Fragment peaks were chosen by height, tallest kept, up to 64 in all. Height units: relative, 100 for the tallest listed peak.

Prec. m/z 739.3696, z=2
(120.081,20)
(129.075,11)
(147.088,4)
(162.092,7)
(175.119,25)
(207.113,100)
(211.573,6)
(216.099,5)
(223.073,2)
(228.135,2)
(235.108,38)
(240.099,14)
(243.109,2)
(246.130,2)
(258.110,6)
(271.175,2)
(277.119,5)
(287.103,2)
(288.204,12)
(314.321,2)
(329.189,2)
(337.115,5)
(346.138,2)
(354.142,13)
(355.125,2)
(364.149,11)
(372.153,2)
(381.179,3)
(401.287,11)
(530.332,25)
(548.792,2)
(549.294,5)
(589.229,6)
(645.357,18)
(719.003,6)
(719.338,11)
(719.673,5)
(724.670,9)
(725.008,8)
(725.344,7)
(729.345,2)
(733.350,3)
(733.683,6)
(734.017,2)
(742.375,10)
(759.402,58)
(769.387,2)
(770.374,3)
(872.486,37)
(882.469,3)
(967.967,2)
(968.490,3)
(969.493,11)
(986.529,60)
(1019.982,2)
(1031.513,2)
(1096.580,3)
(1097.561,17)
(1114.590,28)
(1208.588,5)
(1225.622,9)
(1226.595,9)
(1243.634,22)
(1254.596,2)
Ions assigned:
ion	m/z
a2	207.11
y8	986.53
y6	759.40
b2	235.11
y7	872.49
y9	1114.59
y4	530.33
y1	175.12
y10	1243.63
imm F	120.08
y5	645.36
y9-NH3	1097.56
EQ-H2O internal	240.10
EQN-H2O internal	354.14
y2	288.20
b3	364.15
y3	401.29
y8-NH3	969.49
b6	719.34
y6-NH3	742.38
y10-NH3	1226.60
y10-H2O	1225.62
EQ internal	258.11
b5-NH3	589.23
FE internal	277.12
y9-H2O	1096.58
QN internal	243.11
y9-H2O 2+	548.79
b3-H2O	346.14
NL internal	228.14
y2-NH3	271.18
EQN internal	372.15
Sequences that fit:
#1 SFEQNLNDELLR	99%
Formula: C63H100N18O23
Explained intensity: 82%
Cleavages seen: 10 of 11
Protein's organism: Brucella abortus
Precursor neutral mass: 1476.725 Da
Stretches of unproven order: S1-F2

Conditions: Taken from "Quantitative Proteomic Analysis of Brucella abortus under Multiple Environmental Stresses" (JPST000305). Organism of origin: Brucella abortus. Sample conditions: strain: 104-M; material: cells. The enzyme used for digestion was trypsin. For these measurements the instrument was Q Exactive.